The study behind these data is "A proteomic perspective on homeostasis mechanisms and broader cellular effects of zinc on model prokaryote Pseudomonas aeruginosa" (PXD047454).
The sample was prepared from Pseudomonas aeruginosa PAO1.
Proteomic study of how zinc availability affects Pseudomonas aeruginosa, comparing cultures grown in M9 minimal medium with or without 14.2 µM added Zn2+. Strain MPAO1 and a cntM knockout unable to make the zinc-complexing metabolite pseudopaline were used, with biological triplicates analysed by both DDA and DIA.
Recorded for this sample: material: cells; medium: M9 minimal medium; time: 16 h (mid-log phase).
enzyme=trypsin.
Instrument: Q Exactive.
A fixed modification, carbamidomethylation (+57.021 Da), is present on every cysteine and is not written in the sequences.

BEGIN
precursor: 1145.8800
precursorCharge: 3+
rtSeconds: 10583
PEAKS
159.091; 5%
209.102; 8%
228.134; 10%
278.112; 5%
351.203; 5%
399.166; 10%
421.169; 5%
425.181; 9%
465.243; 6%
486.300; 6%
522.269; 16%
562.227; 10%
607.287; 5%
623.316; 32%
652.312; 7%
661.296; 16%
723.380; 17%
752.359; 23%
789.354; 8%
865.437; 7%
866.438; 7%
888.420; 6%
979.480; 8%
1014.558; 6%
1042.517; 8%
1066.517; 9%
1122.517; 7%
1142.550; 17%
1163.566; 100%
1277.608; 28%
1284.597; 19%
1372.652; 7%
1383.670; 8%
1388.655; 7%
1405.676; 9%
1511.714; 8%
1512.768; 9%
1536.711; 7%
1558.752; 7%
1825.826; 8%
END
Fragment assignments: 1163.566 (y(11)) | 623.316 (y(6)) | 1277.608 (y(12)) | 752.359 (y(7)) | 1284.597 (b(10)) | 723.380 (b(6)) | 661.296 (int PDWYV) | 522.269 (y(5)) | 562.227 (int PDWY) | 399.166 (int PDW) | 228.134 (int VQ) | 425.181 (int YNF) | 1066.517 (y(10)) | 1405.676 (y(13)) | 1825.826 (y(17)) | 979.480 (y(9)) | 1511.714 (b(12)) | 789.354 (int PDWYVQ) | 1383.670 (b(11)) | 866.438 (y(8) iso1) | 1388.655 (y(13)-NH3) | 865.437 (y(8)) | 465.243 (y(4)) | 421.169 (int YEQ) | 159.091 (immonium W) | 351.203 (y(3)) | 278.112 (int YN)
Shortlist: {"VKYNFAPDWYVQVGAYEQNPSNLETGNGFK": "99%"}
Mods: none | Formula: C158H223N39O48 | Monoisotopic mass: 3434.6208 Da | Precursor error: -0.8 ppm | Explained intensity: 80% | Bond coverage: 16 of 29 | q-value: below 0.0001 | Stretches of unproven order: V1-A6, P7-Y10, G14-E17, G28-K30